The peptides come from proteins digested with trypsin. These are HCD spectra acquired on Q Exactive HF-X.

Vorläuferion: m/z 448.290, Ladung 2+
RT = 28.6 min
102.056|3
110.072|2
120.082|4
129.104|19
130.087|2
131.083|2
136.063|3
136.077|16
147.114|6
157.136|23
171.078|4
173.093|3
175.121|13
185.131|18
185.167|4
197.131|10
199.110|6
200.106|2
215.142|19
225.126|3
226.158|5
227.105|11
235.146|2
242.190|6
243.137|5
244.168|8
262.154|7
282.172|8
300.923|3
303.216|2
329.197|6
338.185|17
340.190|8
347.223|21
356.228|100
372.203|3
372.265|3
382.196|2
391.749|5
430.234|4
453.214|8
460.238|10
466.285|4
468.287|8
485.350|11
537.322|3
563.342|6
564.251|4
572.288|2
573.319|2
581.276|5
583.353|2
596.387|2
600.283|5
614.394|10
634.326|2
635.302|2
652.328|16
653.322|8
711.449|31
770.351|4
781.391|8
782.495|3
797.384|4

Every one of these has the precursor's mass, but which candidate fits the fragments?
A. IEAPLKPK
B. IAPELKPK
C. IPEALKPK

IAPELKPK, labeled B. Matching the b and y ions to the spectrum gives 6 for A, 9 for B and 6 for C.

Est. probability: 0.99
Peak identities:
102.056 → E immonium
129.104 → y1-H2O
130.087 → y1-NH3
147.114 → y1
157.136 → a2
185.131 → b2
199.110 → internal-PE-CO
215.142 → internal-EL-CO
225.126 → internal-EL-H2O
226.158 → y2-H2O
227.105 → internal-PE
242.190 → internal-LK
243.137 → internal-EL
244.168 → y2
340.190 → internal-PEL
347.223 → y6-H2O^2+
356.228 → y6^2+
372.265 → y3
391.749 → y7^2+
468.287 → internal-PELK
485.350 → y4
596.387 → y5-H2O
614.394 → y5
711.449 → y6